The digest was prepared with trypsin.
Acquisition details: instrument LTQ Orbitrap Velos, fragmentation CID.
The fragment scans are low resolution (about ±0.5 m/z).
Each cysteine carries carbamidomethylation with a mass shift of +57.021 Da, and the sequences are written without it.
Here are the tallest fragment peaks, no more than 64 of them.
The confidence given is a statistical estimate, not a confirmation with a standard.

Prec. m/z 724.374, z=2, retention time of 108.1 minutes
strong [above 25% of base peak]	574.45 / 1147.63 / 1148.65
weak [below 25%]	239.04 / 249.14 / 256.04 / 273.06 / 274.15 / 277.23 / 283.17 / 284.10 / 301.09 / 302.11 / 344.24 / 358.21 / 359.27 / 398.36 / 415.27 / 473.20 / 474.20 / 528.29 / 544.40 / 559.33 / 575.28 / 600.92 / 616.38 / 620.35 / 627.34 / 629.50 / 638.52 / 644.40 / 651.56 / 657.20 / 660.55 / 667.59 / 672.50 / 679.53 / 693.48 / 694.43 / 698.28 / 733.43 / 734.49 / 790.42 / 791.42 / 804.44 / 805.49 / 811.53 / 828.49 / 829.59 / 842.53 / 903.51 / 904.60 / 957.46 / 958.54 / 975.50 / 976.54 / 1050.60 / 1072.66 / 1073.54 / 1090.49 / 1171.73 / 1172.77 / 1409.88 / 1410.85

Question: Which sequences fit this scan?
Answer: NWPFVAIFDPNK (confidence 0.99)

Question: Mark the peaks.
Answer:
| m/z | ion |
|---|---|
| 273.06 | a2 |
| 283.17 | b2-H2O |
| 301.09 | b2 |
| 358.21 | y3 |
| 359.27 | y3 isotope |
| 473.20 | y4 |
| 474.20 | y4 isotope |
| 528.29 | b4-NH3 |
| 574.45 | y10(2+) |
| 616.38 | a5 |
| 620.35 | y5 |
| 627.34 | b5-NH3 |
| 644.40 | b5 |
| 667.59 | y11(2+) |
| 698.28 | b6-NH3 |
| 733.43 | y6 |
| 734.49 | y6 isotope |
| 804.44 | y7 |
| 805.49 | y7 isotope |
| 811.53 | b7-NH3 |
| 828.49 | b7 |
| 829.59 | b7 isotope |
| 903.51 | y8 |
| 904.60 | y8 isotope |
| 957.46 | b8-H2O |
| 975.50 | b8 |
| 976.54 | b8 isotope |
| 1050.60 | y9 |
| 1072.66 | b9-H2O |
| 1090.49 | b9 |
| 1147.63 | y10 |
| 1148.65 | y10 isotope |

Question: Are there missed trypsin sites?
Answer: The peptide contains none.

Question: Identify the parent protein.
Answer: Hypoxanthine phosphoribosyltransferase (hpt, Q601T4, Mesomycoplasma hyopneumoniae), residues 167 to 178.

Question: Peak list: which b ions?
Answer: b2, b5, b7, b8 and b9.

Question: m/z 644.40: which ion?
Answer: The peak at m/z 644.40 belongs to b5, i.e. the first 5 residues (NWPFV), charge 1+.